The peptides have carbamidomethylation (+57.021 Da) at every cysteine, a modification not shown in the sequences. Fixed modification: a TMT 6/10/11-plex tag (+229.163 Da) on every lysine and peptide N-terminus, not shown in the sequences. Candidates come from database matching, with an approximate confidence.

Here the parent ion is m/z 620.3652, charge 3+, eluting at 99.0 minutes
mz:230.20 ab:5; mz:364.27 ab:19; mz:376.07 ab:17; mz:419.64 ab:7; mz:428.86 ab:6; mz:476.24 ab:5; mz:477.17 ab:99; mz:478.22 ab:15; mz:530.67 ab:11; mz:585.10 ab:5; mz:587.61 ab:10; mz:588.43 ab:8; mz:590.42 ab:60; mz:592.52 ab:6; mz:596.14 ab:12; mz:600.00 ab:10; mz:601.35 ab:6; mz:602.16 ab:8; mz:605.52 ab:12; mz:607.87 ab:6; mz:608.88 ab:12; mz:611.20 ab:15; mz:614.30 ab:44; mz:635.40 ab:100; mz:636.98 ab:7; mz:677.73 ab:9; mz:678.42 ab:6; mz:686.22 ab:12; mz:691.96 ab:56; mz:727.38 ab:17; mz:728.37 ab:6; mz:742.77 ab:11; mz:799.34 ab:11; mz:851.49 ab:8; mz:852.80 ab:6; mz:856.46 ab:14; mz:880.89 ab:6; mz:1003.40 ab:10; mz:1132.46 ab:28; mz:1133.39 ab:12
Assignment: QVQTIGFEHITK (prob. 0.99)
Modified residues: only the fixed ones | Formula: C79[13C]8H141N19[15N]2O23 | Precursor mass error: +1.0 ppm | Matched intensity: 76% | Backbone bonds with an ion: 7 of 11 | Protein: Tubulin-specific chaperone E (Tbce, Q8CIV8) | Taxon: Mus musculus | Observed mass: 1858.074 Da
Annotated peaks: 376.07 -> y1, 477.17 -> y2, 590.42 -> y3, 727.38 -> y4, 364.27 -> y4²⁺, 530.67 -> y7²⁺, 587.61 -> y8²⁺, 585.10 -> b3, 686.22 -> b4, 799.34 -> b5, 1132.46 -> b8, 635.40 -> b9²⁺, 691.96 -> b10²⁺, 856.46 -> y5 or b6, 1003.40 -> y6 or b7, 614.30 -> prec-H2O³⁺, 478.22 -> y2 iso1, 728.37 -> y4 iso1, 1133.39 -> b8 iso1

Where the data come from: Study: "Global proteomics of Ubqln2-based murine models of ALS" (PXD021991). The study covers Homo sapiens and Mus musculus. Recorded for this sample: material: hippocampus; tmt channels: Ubqln2 knockout and wild type littermates mixed; method: TMT10-plex SPS-MS3, Orbitrap Fusion; fraction: 11. The proteins had been digested by trypsin. Precursors were fragmented using CID. MS2 resolution: low (0.5 m/z tolerance).